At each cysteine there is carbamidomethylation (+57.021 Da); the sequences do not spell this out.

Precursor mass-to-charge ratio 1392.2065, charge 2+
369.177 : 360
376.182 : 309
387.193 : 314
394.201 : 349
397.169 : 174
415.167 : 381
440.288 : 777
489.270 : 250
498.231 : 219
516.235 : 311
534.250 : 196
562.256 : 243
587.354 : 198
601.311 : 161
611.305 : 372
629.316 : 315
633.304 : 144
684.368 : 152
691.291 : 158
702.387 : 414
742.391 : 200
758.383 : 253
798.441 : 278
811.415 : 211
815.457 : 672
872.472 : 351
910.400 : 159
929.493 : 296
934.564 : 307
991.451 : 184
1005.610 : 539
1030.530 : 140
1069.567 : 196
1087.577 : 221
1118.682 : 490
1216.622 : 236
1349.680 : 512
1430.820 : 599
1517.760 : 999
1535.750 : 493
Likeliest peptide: NVLIFDLGGGTFDVSILTIEDGIFEV
Confidence in the match: very likely
Next best: none close
PTMs: none
Monoisotopic mass: 2782.4317 Da
Error: -11.9 ppm
Bonds covered: 10 of 25
Cleavage: one end was not made by the enzyme
Explained peaks:
| m/z | ion |
|---|---|
| 394.201 | y(3) |
| 440.288 | b(4) |
| 587.354 | b(5) |
| 702.387 | b(6) |
| 815.457 | b(7) |
| 872.472 | b(8) |
| 929.493 | b(9) |
| 1087.577 | b(11) |
| 1349.680 | b(13) |
| 1535.750 | b(15) |
| 376.182 | y(3)-H2O |
| 489.270 | y(4)-H2O |
| 684.368 | b(6)-H2O |
| 798.441 | b(7)-NH3 |
| 1069.567 | b(11)-H2O |
| 1216.622 | b(12)-H2O |
| 1517.760 | b(15)-H2O |

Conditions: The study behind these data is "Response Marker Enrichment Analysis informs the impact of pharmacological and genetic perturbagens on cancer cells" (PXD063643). The sample comes from Homo sapiens. Conditions of this sample: strain: MV4-11; material: acute myeloid leukaemia cell line cells; health: acute myeloid leukaemia; treatment: cytarabine; dose: 2 µM; time: 2 h; extract: phosphopeptide enrichment (TiO2). The sample was digested using trypsin. MS instrument: Q Exactive.